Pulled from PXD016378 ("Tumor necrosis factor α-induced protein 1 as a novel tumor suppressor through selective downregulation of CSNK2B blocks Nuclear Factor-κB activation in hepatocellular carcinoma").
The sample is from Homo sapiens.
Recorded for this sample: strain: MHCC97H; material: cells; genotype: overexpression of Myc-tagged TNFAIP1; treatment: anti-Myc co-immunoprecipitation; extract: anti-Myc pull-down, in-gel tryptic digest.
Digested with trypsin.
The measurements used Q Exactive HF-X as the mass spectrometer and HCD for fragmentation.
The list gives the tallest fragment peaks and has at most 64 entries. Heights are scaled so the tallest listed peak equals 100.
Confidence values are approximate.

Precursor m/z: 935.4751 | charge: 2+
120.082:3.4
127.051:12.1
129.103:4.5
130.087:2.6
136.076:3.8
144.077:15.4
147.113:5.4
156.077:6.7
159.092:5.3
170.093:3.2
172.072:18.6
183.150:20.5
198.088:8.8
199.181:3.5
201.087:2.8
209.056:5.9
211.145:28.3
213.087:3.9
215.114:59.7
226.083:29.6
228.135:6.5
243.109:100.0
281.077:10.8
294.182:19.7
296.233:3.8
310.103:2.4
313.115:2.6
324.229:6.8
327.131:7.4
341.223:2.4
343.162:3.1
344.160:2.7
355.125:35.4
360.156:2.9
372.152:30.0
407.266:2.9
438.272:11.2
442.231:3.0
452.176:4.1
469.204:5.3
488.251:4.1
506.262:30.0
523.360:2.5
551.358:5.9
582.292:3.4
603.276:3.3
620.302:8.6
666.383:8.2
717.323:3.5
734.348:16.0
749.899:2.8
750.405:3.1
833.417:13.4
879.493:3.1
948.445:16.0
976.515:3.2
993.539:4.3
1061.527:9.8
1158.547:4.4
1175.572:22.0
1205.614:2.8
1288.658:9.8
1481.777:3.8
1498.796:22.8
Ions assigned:
y1: 147.113
y2: 294.182
y4: 506.262
y5: 620.302
y6: 734.348
y7: 833.417
y8: 948.445
y9: 1061.527
y10: 1175.572
y11: 1288.658
y13: 1498.796
y13²⁺: 749.899
b1: 172.072
b2: 243.109
b3: 372.152
b4: 469.204
b5: 582.292
y1-H2O: 129.103
y1-NH3: 130.087
y4-H2O: 488.251
y5-NH3: 603.276
y6-NH3: 717.323
y10-NH3: 1158.547
y13-NH3: 1481.777
b2-NH3: 226.083
b3-NH3: 355.125
b4-NH3: 452.176
a1: 144.077
a2: 215.114
a3: 344.160
internal-PL-CO: 183.150
internal-AE: 201.087
internal-PL: 211.145
internal-PD: 213.087
internal-IN: 228.135
internal-PLI: 324.229
internal-NPD: 327.131
internal-NLD: 343.162
internal-PDF: 360.156
internal-PLIN: 438.272
internal-NLDV: 442.231
internal-PLINL: 551.358
internal-PLINLD: 666.383
imm(F): 120.082
y13²⁺ 13C: 750.405
Hits:
  [+57.0215]-NAEPLINLDVNNPDFK (prob. 0.85)
PTMs: carbamidomethylation on the N-terminus; Chemical formula: C82H128N22O28; Theoretical neutral mass: 1868.9268 Da; Precursor mass error: +4.7 ppm; Bond coverage: 14 of 15; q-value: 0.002